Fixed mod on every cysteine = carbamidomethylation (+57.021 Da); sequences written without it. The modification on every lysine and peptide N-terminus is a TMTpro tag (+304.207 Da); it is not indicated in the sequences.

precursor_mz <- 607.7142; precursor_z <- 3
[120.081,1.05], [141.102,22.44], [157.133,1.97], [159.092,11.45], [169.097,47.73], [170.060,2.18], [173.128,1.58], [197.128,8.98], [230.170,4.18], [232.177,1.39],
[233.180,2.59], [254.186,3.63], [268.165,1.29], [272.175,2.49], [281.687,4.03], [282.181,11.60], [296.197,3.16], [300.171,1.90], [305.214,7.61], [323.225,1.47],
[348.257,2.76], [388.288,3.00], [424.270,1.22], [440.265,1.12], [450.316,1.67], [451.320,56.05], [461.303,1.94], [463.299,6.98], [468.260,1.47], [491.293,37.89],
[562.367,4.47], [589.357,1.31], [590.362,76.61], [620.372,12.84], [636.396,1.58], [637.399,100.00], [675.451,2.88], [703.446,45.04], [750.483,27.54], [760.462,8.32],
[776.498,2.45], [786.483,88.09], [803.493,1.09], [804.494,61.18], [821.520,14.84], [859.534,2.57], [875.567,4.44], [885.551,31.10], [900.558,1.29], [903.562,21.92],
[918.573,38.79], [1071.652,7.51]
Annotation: y1 451.320, y2 637.399, y3 750.483, y4 821.520, y5 918.573, b1 491.293, b2 590.362, b3 703.446, b4 804.494, b5 903.562, b7 1071.652, y2-NH3 620.372, b4-H2O 786.483, b5-H2O 885.551, a1 463.299, a2 562.367, a3 675.451, a4 776.498, a5 875.567, internal PA-CO 141.102, internal PA 169.097, internal VP 197.128, internal VPA 268.165, internal IW-CO 272.175, internal PAI 282.181, internal IW 300.171, internal PAIW 468.260, imm(W) 159.092, whole tag 305.214
Potential peptides:
1) WVITVPAIWK (prob. 65%)
2) WVLTVPAIWK (prob. 35%)
The sequence fits with Ile and with Leu.
Precursor neutral mass: 1820.121 Da

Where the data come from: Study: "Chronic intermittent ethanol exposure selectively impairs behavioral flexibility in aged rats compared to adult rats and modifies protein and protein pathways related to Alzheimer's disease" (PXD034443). In terms of species, the sample is from Rattus norvegicus. Proteins were subjected to digestion with trypsin. Tandem mass spectra were obtained on Q Exactive HF.